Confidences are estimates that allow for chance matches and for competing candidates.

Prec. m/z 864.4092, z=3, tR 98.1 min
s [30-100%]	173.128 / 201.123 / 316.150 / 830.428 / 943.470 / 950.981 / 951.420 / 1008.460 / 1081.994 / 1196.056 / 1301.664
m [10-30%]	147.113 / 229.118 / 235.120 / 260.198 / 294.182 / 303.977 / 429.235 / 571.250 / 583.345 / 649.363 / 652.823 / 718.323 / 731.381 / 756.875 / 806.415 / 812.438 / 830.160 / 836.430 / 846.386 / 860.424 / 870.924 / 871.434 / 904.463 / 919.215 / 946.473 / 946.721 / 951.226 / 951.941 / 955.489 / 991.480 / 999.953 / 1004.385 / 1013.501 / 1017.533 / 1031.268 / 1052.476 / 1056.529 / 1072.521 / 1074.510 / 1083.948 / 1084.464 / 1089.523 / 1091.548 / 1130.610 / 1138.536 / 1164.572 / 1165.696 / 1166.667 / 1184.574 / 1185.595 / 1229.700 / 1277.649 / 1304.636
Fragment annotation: 147.113 -> y(1) | 173.128 -> a(2) | 201.123 -> b(2) | 229.118 -> internal LD | 294.182 -> y(2) | 316.150 -> b(3) | 429.235 -> b(4) | 756.875 -> y(12)^2 | 806.415 -> y(13)^2 | 870.924 -> y(14)^2 | 999.953 -> y(16)-17^2 | 1008.460 -> y(16)^2 | 1081.994 -> y(17)^2 | 1138.536 -> y(18)^2 | 1184.574 -> y(9) | 1196.056 -> y(19)^2
Plausible peptides:
1. SLDLFN(+0.98)C(+57.02)EVTNLNDYRENVFK (prob. 95%)
Calculated mass: 2590.2010 Da
Precursor error: +1.9 ppm
Cleavages seen: 10 of 20
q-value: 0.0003
Measured neutral mass: 2590.206 Da
Order taken from the database: S1-L2, N6-C7, T10-L12, N13-V19

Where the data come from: The sample comes from Bos taurus. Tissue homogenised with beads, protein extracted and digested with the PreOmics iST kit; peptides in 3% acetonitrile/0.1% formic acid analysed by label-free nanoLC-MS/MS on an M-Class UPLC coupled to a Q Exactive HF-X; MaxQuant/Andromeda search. Recorded for this sample: material: hypothalamic arcuate nucleus. Proteins were proteolysed with trypsin. Acquired with HCD fragmentation.